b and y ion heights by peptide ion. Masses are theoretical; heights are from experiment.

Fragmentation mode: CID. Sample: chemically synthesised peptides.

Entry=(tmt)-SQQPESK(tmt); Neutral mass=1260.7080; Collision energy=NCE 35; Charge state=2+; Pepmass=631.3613
MZ;relative abundance [%];ion
317.2022;10;b1
345.2052;3;y4 2+
376.2757;15;y1
445.2608;24;b2
463.3078;41;y2
473.2638;1;y6 2+
573.3194;77;b3
592.3503;5;y3
670.3721;3;b4
689.4031;100;y4
799.4147;32;b5
817.4617;9;y5
886.4468;6;b6
945.5203;6;y6
$$$$

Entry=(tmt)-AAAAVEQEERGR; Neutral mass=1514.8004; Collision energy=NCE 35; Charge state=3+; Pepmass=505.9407
MZ;relative abundance [%];ion
175.1190;11;y1
194.6244;33;y3 2+
232.1404;19;y2
259.1457;42;y4 2+
301.2073;8;b1
323.6670;3;y5 2+
372.2444;16;b2
387.6963;62;y6 2+
388.2415;35;y3
443.2816;49;b3
452.2176;9;y7 2+
514.3187;100;b4
517.2841;6;y4
537.2703;7;y9 2+
572.7889;11;y10 2+
608.3074;28;y11 2+
613.3871;78;b5
642.8409;24;b10 2+
646.3267;5;y5
671.3516;48;b11 2+
742.4297;65;b6
774.3853;5;y6
870.4882;8;b7
903.4279;2;y7
999.5308;12;b8
1128.5735;13;b9
$$$$

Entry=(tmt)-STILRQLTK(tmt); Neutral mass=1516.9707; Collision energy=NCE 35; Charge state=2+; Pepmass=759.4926
MZ;relative abundance [%];ion
317.2022;21;b1
376.2757;100;y1
418.2499;32;b2
437.7872;5;y5 2+
477.3234;47;y2
494.3293;5;y6 2+
531.3340;58;b3
550.8713;16;y7 2+
571.8584;32;b8 2+
590.4075;42;y3
601.3951;11;y8 2+
644.4180;58;b4
718.4661;74;y4
800.5192;47;b5
874.5671;21;y5
928.5778;26;b6
987.6512;32;y6
1041.6617;42;b7
1100.7354;21;y7
1142.7095;68;b8
1201.7830;26;y8
$$$$

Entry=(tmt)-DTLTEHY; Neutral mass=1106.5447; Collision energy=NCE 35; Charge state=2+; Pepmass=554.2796
MZ;relative abundance [%];ion
319.1401;21;y2
345.1971;6;b1
446.2448;4;b2
448.1827;2;y3
463.7427;100;b6 2+
559.3289;7;b3
660.3766;16;b4
763.3621;3;y6
789.4192;94;b5
926.4781;3;b6
$$$$

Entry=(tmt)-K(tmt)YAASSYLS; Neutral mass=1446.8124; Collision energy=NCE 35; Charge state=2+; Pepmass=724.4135
MZ;relative abundance [%];ion
446.7865;6;b4 2+
490.3025;10;b5 2+
533.8185;39;b6 2+
587.4281;4;b1
615.3502;100;b7 2+
671.8922;94;b8 2+
750.4915;2;b2
821.5286;3;b3
892.5657;4;b4
979.5977;3;b5
1066.6298;4;b6
1229.6930;4;b7
$$$$

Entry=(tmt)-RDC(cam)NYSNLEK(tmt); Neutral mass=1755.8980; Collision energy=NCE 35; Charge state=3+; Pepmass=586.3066
MZ;relative abundance [%];ion
193.6393;3;b1 2+
251.1528;24;b2 2+
309.7048;1;y3 2+
331.1681;4;b3 2+
366.7263;2;y4 2+
376.2757;56;y1
386.2713;2;b1
388.1895;12;b4 2+
469.7212;21;b5 2+
491.7740;4;y6 2+
501.2982;8;b2
505.3183;78;y2
513.2372;34;b6 2+
570.2587;100;b7 2+
618.4024;43;y3
626.8007;50;b8 2+
628.8108;6;y8 2+
686.3242;1;y9 2+
691.3220;45;b9 2+
732.4453;23;y4
775.3718;3;b4
819.4774;16;y5
938.4352;3;b5
982.5406;4;y6
1025.4672;2;b6
1096.5836;1;y7
1139.5101;3;b7
1256.6143;5;y8
$$$$

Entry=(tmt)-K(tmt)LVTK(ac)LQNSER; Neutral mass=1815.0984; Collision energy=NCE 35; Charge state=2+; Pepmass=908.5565
MZ;relative abundance [%];ion
304.1616;2;y2
317.1512;1;y5 2+
391.1936;7;y3
458.7460;6;y7 2+
505.2365;17;y4
509.2698;7;y8 2+
535.8705;17;b5 2+
558.8040;3;y9 2+
587.4281;79;b1
592.4125;12;b6 2+
615.3461;2;y10 2+
633.2951;13;y5
656.4418;47;b7 2+
700.5121;49;b2
713.4633;29;b8 2+
746.3792;24;y6
756.9793;13;b9 2+
799.5806;56;b3
821.5006;43;b10 2+
900.6282;47;b4
916.4847;18;y7
1017.5323;55;y8
1070.7338;36;b5
1116.6007;44;y9
1183.8179;38;b6
1229.6848;100;y10
1311.8765;28;b7
1425.9193;9;b8
1512.9514;5;b9
1641.9940;50;b10
$$$$

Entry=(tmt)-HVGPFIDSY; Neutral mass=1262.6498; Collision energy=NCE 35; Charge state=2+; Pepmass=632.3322
MZ;relative abundance [%];ion
269.1132;3;y2
310.6895;1;b4 2+
367.2291;10;b1
384.1401;30;y3
440.7657;30;b6 2+
466.2975;19;b2
497.2242;7;y4
498.2792;100;b7 2+
523.3190;16;b3
541.7952;54;b8 2+
741.3454;7;y6
767.4402;15;b5
798.3668;10;y7
880.5242;20;b6
897.4352;4;y8
995.5512;5;b7
$$$$

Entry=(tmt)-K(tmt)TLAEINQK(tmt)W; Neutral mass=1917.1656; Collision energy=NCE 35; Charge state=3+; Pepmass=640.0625
MZ;relative abundance [%];ion
294.2177;3;b1 2+
344.7415;11;b2 2+
401.2836;21;b3 2+
436.8021;20;b4 2+
501.3234;100;b5 2+
557.8654;32;b6 2+
562.3550;34;y2
587.4281;6;b1
614.8869;24;b7 2+
615.8558;15;y8 2+
678.9162;24;b8 2+
688.4758;3;b2
690.4136;13;y3
801.5599;3;b3
804.4565;34;y4
857.5452;6;b9 2+
872.5970;17;b4
917.5406;14;y5
1001.6395;7;b5
1046.5833;6;y6
1114.7236;3;b6
1117.6204;8;y7
1230.7043;1;y8
1331.7521;1;y9
$$$$

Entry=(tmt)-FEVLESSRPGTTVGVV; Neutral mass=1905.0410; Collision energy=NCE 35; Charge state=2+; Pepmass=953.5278
MZ;relative abundance [%];ion
377.2386;12;b1
506.2812;51;b2
575.3399;1;y6
589.3243;10;b8 2+
594.8146;4;y12 2+
605.3496;37;b3
666.3615;2;b10 2+
716.8853;2;b11 2+
718.4337;29;b4
729.4141;19;y8
767.4092;18;b12 2+
816.9434;30;b13 2+
845.4541;60;b14 2+
847.4763;50;b5
885.5153;11;y9
894.9883;100;b15 2+
934.5083;11;b6
972.5472;12;y10
1021.5403;6;b7
1059.5793;55;y11
1177.6415;40;b8
1188.6219;32;y12
1301.7059;43;y13
1400.7744;30;y14
1432.7633;2;b11
1529.8170;20;y15
1533.8110;2;b12
1632.8794;2;b13
1689.9009;2;b14
$$$$

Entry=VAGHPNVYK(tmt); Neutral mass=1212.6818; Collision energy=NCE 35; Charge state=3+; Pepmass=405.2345
MZ;relative abundance [%];ion
171.1128;8;b2
270.1732;14;y2 2+
288.6481;5;b6 2+
319.7074;3;y3 2+
338.1823;12;b7 2+
365.1932;11;b4
376.2757;40;y1
419.7140;9;b8 2+
425.2552;21;y5 2+
462.2459;1;b5
493.7847;2;y6 2+
522.2954;100;y7 2+
539.3391;25;y2
557.8140;93;y8 2+
576.2889;8;b6
638.4075;2;y3
675.3573;12;b7
849.5032;2;y5
$$$$

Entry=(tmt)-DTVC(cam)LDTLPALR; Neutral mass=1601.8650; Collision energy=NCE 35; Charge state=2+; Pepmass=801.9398
MZ;relative abundance [%];ion
345.1971;14;b1
446.2448;11;b2
456.2929;14;y4
545.3132;13;b3
569.3770;5;y5
670.4246;100;y6
705.3439;14;b4
785.4516;9;y7
818.4280;7;b5
898.5356;7;y8
933.4549;87;b6
1034.5026;12;b7
1058.5663;21;y9
1147.5867;19;b8
1157.6348;9;y10
1258.6824;15;y11
1315.6765;3;b10
1428.7606;5;b11
$$$$